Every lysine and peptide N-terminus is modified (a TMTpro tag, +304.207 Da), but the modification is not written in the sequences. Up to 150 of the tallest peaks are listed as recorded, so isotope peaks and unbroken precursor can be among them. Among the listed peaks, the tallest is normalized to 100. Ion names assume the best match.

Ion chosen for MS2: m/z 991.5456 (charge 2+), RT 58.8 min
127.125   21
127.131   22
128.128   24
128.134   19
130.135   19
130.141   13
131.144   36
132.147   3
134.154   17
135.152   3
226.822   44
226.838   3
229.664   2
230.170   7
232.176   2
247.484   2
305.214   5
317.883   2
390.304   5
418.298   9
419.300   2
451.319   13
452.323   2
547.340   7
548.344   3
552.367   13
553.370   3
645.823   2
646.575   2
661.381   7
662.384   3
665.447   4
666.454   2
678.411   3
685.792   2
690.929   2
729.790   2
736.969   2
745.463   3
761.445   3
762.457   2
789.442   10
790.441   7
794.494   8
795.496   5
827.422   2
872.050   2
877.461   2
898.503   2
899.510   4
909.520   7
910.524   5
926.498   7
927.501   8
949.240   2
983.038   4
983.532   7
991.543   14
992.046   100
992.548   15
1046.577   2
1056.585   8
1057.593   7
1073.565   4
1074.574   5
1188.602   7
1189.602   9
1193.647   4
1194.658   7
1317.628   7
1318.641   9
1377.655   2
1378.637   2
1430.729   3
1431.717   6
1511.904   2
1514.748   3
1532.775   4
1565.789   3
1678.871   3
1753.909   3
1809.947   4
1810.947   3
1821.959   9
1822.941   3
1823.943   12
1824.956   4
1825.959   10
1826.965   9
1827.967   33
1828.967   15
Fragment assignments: [(451.319, "y1 +K"), (552.367, "y2 +T"), (665.447, "y3 +I"), (794.494, "y4 +E"), (909.520, "y5 +D"), (1056.585, "y6 +F"), (1193.647, "y7 +H"), (418.298, "b1 +L"), (547.340, "b2 +E"), (661.381, "b3 +N"), (789.442, "b4 +Q"), (926.498, "b5 +H"), (1073.565, "b6 +F"), (1188.602, "b7 +D"), (1317.628, "b8 +E"), (1430.729, "b9 +I"), (1514.748, "b10-NH3"), (390.304, "a1"), (761.445, "a4"), (898.503, "a5"), (983.038, "prec-NH3^2+"), (991.543, "prec^2+"), (305.214, "cleaved tag"), (127.125, "reporter"), (127.131, "reporter"), (128.128, "reporter"), (128.134, "reporter"), (130.135, "reporter"), (130.141, "reporter"), (131.144, "reporter"), (132.147, "reporter"), (134.154, "reporter"), (135.152, "reporter"), (419.300, "b1 isotope"), (452.323, "y1 isotope"), (548.344, "b2 isotope"), (553.370, "y2 isotope"), (662.384, "b3 isotope"), (666.454, "y3 isotope"), (790.441, "b4 isotope"), (795.496, "y4 isotope"), (910.524, "y5 isotope"), (983.532, "prec-NH3^2+ isotope"), (1057.593, "y6 isotope"), (1074.574, "b6 isotope"), (1189.602, "b7 isotope"), (1318.641, "b8 isotope")]
Proposed sequence: LENQHFDEITK
Assignment confidence: almost certain
Modifications: only the fixed ones
Elemental formula: C76[13C]14H142N18[15N]4O27
Observed mass: 1981.077 Da
Residues the ladder does not order: none

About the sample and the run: Proteolysis was carried out with trypsin. Note that the instrument was Orbitrap Fusion Lumos.